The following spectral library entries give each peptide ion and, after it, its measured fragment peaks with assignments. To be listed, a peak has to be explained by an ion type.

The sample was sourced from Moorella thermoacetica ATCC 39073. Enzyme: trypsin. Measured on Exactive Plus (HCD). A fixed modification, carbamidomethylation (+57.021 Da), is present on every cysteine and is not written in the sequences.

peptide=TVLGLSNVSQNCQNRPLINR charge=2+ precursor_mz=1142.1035
157.108: 2% y1-H2O,
173.128: 8% a2,
175.119: 28% y1,
201.123: 9% b2,
272.135: 5% y2-NH3,
289.162: 9% y2,
353.218: 3% b4-H2O,
371.229: 8% b4,
402.242: 4% y3,
466.304: 3% b5-H2O,
595.357: 4% y5-NH3,
612.382: 40% y5,
667.377: 2% b7-H2O,
750.379: 5% y12^2,
751.460: 3% y6-NH3,
766.444: 3% b8-H2O,
784.452: 7% b8,
799.914: 3% y13^2,
848.423: 3% y14-NH3^2,
856.933: 3% y14^2,
865.498: 5% y7-NH3,
900.444: 2% y15^2,
985.501: 4% y17^2,
1033.530: 4% y18-NH3^2,
1042.036: 5% y18^2,
1133.102: 29% precursor-H2O^2,
1133.593: 100% precursor-NH3^2,
1153.584: 6% y9-NH3,
1267.631: 9% y10-NH3,
1395.685: 5% y11-NH3,
1482.718: 21% y12-NH3,
1581.782: 4% y13-NH3,
1643.820: 3% a15,
1654.782: 3% b15-NH3,
1671.825: 13% b15,
1695.839: 5% y14-NH3,
1782.867: 10% y15-NH3,
1952.976: 4% y17-NH3,
2109.087: 13% b19
Reliability: confident, 99%

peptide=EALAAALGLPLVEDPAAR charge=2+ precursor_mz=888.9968
157.133: 5% AL-CO internal,
175.118: 18% y1,
183.149: 6% LP-CO internal,
185.128: 5% AL internal,
201.086: 14% b2,
211.144: 6% LP internal,
242.150: 5% ALG internal,
256.165: 7% ALA internal,
268.165: 6% GLP internal,
296.159: 7% b3-H2O,
314.169: 11% b3,
327.202: 8% ALAA internal,
367.197: 9% b4-H2O,
385.206: 9% b4,
414.244: 92% y4,
438.232: 11% b5-H2O,
456.243: 14% b5,
499.288: 6% a6,
509.272: 7% b6-H2O,
527.279: 20% b6,
697.387: 16% b8,
967.517: 100% y9,
1080.603: 15% y10,
1137.623: 60% y11,
1250.707: 24% y12,
1321.742: 15% y13,
1392.788: 11% y14
Reliability: confident, 99%

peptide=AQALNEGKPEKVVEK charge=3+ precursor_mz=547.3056
129.102: 84% y1-H2O,
130.086: 15% y1-NH3,
147.113: 26% y1,
157.133: 23% AL-CO internal,
172.108: 8% a2,
183.076: 69% b2-NH3,
185.128: 13% AL internal,
186.123: 24% GK internal,
200.103: 100% b2,
200.139: 7% LN-CO internal,
216.097: 6% NE-CO internal,
226.082: 7% NE-H2O internal,
228.134: 9% LN internal,
244.092: 20% NE internal,
254.113: 6% b3-NH3,
258.144: 21% y2-H2O,
271.139: 32% b3,
276.155: 24% y2,
299.171: 10% ALN internal,
301.113: 8% NEG internal,
355.197: 8% KPE internal,
375.223: 18% y3,
414.745: 18% y7^2,
428.214: 6% ALNE internal,
454.265: 8% PEKV internal,
474.291: 10% y4,
507.305: 9% y9^2,
553.334: 12% PEKVV internal,
562.818: 7% y10-H2O^2,
571.824: 9% y10^2,
602.387: 7% y5,
620.334: 9% y11-NH3^2,
628.845: 39% y11^2,
682.375: 14% PEKVVE internal,
685.386: 26% y12^2,
711.899: 7% y13-H2O^2,
712.394: 10% y13-NH3^2,
720.905: 96% y13^2,
776.421: 27% y14-NH3^2,
810.467: 7% y7-H2O,
828.480: 77% y7,
956.579: 5% y8,
1013.597: 19% y9,
1142.641: 7% y10,
1256.683: 5% y11
Reliability: confident, 99%

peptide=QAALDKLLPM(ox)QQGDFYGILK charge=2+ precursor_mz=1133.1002
200.103: 16% b2,
244.129: 11% DK internal,
260.197: 20% y2,
271.140: 23% b3,
300.156: 9% ALD internal,
355.270: 6% y3-H2O,
357.213: 9% LDK internal,
366.215: 5% b4-H2O,
367.196: 10% b4-NH3,
373.281: 5% y3,
384.224: 10% b4,
430.302: 20% y4,
470.297: 14% LDKL internal,
481.239: 20% b5-H2O,
482.226: 12% b5-NH3,
499.247: 11% b5,
501.212: 5% PM(ox)QQ internal,
593.368: 12% y5,
610.323: 5% b6-NH3,
627.345: 11% b6,
673.260: 12% PM(ox)QQGD internal,
722.421: 21% b7-H2O,
723.405: 46% b7-NH3,
740.432: 67% b7,
825.521: 7% a8,
835.504: 22% b8-H2O,
836.491: 37% b8-NH3,
853.514: 61% b8,
883.979: 7% y15^2,
912.480: 14% y8,
1040.539: 5% y9,
1101.102: 12% precursor-CH4SO^2,
1101.604: 19% precursor-CH4SO^2 M+1,
1124.096: 10% precursor-H2O^2,
1124.593: 30% precursor-NH3^2,
1151.568: 6% y10-NH3,
1168.602: 7% y10,
1251.631: 5% y11-CH4SO,
1348.690: 100% y12-CH4SO,
1394.668: 5% y12-H2O,
1395.669: 6% y12-NH3,
1412.688: 94% y12,
1461.773: 29% y13-CH4SO,
1508.753: 7% b14-NH3,
1525.768: 29% b14,
1574.862: 13% y14-CH4SO,
1638.858: 11% y14,
1702.953: 5% y15-CH4SO
Reliability: confident, 99%

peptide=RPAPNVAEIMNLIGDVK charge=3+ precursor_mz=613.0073
129.102: 15% y1-H2O,
130.086: 7% y1-NH3,
147.112: 15% y1,
173.091: 5% AE-CO internal,
200.138: 7% NL-CO internal,
201.086: 9% AE internal,
228.133: 10% NL internal,
246.089: 11% MN internal,
246.179: 26% y2,
254.161: 8% b2,
286.138: 13% IGD internal,
300.153: 5% VAE internal,
318.183: 13% b6^2,
325.195: 6% b3,
353.701: 16% b7^2,
359.172: 13% IMN internal,
361.206: 8% y3,
399.220: 5% LIGD internal,
418.225: 52% y4,
472.258: 5% IMNL internal,
474.764: 8% b9^2,
531.310: 28% y5,
536.291: 64% b5,
607.365: 19% a6,
635.358: 49% b6,
644.393: 13% y6,
706.395: 22% b7,
741.409: 5% y7-NH3,
758.436: 38% y7,
807.443: 13% a8,
835.435: 100% b8,
872.450: 5% y8-NH3,
889.474: 37% y8,
948.522: 24% b9,
1002.555: 15% y9,
1079.553: 6% b10,
1131.600: 14% y10,
1193.612: 7% b11
Reliability: confident, 99%